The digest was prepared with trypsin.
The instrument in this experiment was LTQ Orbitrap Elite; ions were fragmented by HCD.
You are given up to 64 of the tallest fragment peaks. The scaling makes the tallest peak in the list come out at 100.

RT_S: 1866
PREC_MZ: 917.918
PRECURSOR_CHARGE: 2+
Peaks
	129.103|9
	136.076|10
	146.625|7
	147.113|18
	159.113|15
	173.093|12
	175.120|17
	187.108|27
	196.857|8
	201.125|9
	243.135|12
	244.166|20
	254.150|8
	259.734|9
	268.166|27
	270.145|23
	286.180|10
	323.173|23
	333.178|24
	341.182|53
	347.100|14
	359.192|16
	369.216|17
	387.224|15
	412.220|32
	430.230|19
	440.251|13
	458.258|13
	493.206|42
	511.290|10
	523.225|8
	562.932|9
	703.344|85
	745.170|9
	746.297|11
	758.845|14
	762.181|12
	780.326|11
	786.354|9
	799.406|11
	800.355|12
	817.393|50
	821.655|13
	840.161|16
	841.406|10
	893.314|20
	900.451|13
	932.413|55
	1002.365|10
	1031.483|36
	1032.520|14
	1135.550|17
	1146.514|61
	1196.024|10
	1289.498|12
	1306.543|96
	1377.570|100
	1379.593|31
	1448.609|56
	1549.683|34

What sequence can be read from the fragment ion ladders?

Precursor m/z 917.918 at 2+ works out to 1833.821 Da neutral mass.

y ions read from the C-terminal end; the starting point is water plus a proton (19.018):
y1 147.113: +128.095 = K
y ion 333.178: +186.065 = perhaps W, or A + D, or E + G (order unknown)
y ion 493.206: +160.028 = C(+57.02)
y ion 703.344: +210.138 = perhaps L/I + P (order unknown)
y ion 817.393: +114.049 = N
y ion 932.413: +115.020 = D
y ion 1031.483: +99.070 = V
y ion 1146.514: +115.031 = D
y ion 1306.543: +160.029 = C(+57.02)
y ion 1377.570: +71.027 = A
y ion 1448.609: +71.039 = A
From the end of the y ladder to the whole peptide (MH+): 386.22 = a gap (residues unknown)

Here is the b series, read from the N-terminus and starting from a proton (1.007):
b2 187.108: +186.101 = perhaps S + V (order unknown)
b3 286.180: +99.072 = V
b4 387.224: +101.044 = T
b5 458.258: +71.034 = A

These steps get as far as [gap 186.101]VTAAC(+57.02)DVDN[gap 210.138]C(+57.02)[gap 186.065]K, leaving the gaps open.

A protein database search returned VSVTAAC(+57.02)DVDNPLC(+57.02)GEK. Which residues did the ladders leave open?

186.101: VS, 186.100 by calculation
210.138: PL, 210.137 by calculation
186.065: GE, 186.064 by calculation
The peptide's calculated mass is 1833.824 Da.

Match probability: 99%
Peak labels:
y1-H2O: 129.103
y1: 147.113
a2: 159.113
internal TA: 173.093
b2: 187.108
internal VT: 201.125
b3-H2O: 268.166
b3: 286.180
y3: 333.178
internal AC(+57.02)D: 347.100
internal SVTA: 359.192
b4-H2O: 369.216
b4: 387.224
b5-H2O: 440.251
b5: 458.258
y4: 493.206
b6-H2O: 511.290
y6: 703.344
b8-H2O: 786.354
y7-NH3: 800.355
y7: 817.393
y8: 932.413
y9: 1031.483
y10: 1146.514
y11-NH3: 1289.498
y11: 1306.543
y12: 1377.570
y13: 1448.609
y14: 1549.683